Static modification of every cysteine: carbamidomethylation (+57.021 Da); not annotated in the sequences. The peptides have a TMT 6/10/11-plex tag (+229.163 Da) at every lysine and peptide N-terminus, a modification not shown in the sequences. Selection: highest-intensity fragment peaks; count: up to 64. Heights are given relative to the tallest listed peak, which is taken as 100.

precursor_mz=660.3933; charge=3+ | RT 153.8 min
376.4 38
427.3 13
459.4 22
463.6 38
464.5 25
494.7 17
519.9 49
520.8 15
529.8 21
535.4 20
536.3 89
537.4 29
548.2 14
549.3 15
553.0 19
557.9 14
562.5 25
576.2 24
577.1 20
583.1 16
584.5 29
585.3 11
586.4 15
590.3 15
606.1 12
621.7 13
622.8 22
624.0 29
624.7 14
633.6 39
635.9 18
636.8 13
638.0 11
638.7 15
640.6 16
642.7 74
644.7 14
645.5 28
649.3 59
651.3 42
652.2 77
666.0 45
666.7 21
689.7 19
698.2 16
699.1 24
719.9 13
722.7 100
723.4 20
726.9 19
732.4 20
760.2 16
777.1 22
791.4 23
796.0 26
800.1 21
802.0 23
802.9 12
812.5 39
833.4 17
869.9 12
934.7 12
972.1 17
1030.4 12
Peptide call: ELLLNLIEYLCK - confident
Modified residues: only the fixed ones; Calculated monoisotopic mass: 1978.1579 Da; Precursor mass error: +0.1 ppm; Share of listed intensity explained: 32%; Cleavages seen: 6 of 11
Fragment assignments: y1 (376.4), y2 (536.3), y3 (649.3), y9 2+ (698.2), b6 2+ (463.6), b7 2+ (519.9), b9 2+ (666.0), b10 2+ (722.7), y7 2+ or b8 2+ (584.5), y4 or b5 (812.5), y2 isotope (537.4)

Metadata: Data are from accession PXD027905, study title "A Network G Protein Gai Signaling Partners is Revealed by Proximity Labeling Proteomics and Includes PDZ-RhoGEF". In terms of species, the sample is from Homo sapiens. Enzyme used for proteolysis: trypsin. For these measurements the instrument was Orbitrap Fusion and fragmentation was done by CID. MS2 resolution: low (0.5 m/z tolerance).